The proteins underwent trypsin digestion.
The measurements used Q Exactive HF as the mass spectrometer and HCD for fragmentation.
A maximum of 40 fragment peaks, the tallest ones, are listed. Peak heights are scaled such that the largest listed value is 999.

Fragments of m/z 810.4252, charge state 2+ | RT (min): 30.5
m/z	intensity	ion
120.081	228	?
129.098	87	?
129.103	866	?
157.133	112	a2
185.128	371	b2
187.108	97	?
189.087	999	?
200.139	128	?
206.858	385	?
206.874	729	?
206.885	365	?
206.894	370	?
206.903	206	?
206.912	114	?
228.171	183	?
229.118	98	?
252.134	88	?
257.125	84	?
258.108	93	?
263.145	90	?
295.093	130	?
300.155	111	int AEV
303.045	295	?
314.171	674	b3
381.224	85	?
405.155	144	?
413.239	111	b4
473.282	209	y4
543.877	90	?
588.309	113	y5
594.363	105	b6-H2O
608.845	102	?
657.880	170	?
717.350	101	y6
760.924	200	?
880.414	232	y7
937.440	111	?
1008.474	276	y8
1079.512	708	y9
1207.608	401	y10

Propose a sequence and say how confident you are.
IAEVKAQYEDIANR, 99%

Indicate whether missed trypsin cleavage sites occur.
The sequence shows 1: after K5.

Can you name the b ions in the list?
b2, b3 and b4.

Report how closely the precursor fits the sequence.
With a calculated m/z of 810.4230, the error comes to +2.7 ppm.